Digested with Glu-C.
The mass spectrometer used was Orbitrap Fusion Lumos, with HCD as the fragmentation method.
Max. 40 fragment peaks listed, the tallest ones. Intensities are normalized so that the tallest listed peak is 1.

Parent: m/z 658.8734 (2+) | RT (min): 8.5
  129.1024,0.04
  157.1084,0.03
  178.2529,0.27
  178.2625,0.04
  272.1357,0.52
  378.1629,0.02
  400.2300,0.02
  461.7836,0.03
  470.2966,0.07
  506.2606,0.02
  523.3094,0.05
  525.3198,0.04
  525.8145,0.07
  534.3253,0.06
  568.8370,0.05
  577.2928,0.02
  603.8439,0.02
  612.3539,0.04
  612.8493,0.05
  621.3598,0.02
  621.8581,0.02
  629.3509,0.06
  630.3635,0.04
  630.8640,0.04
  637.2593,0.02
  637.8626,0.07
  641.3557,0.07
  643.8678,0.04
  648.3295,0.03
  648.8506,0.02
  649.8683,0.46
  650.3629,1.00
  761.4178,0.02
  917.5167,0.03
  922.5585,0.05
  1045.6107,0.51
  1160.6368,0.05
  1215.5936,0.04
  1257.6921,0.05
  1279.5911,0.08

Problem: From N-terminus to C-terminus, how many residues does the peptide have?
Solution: Residue count: 12.

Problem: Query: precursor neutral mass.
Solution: With 1.00728 as the proton mass, (m/z − 1.00728) × 2 = 1315.732 Da.

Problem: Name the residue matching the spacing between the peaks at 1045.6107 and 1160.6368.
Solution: Observed 115.0261, residue mass 115.0269, matched to aspartate (D).

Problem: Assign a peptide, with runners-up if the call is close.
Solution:
- RDKRLAAKQSSG [99%]

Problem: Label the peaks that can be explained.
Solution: 650.3629 [precursor-NH3²⁺]; 272.1357 [b2]; 1045.6107 [y10]; 649.8683 [precursor-H2O²⁺]; 525.8145 [b9-NH3²⁺]; 470.2966 [b8²⁺]; 534.3253 [b9²⁺]; 922.5585 [b8-NH3]; 612.8493 [b11-NH3²⁺]; 568.8370 [b10-H2O²⁺]; 1160.6368 [y11]; 523.3094 [y10²⁺]; 612.3539 [b11-H2O²⁺]; 525.3198 [b9-H2O²⁺]; 917.5167 [y9]; 461.7836 [b8-NH3²⁺]; 648.3295 [y7]; 506.2606 [y5]; 621.8581 [b11²⁺ 13C]; 621.3598 [b11²⁺]; 378.1629 [y4]; 761.4178 [y8]; 400.2300 [b3]; 577.2928 [y6]

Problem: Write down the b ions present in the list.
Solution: b2, b3, b8, b9 and b11.

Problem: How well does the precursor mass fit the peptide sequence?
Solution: The calculated m/z is 658.8733, so the error is +0.2 ppm.

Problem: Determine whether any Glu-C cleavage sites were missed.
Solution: None present.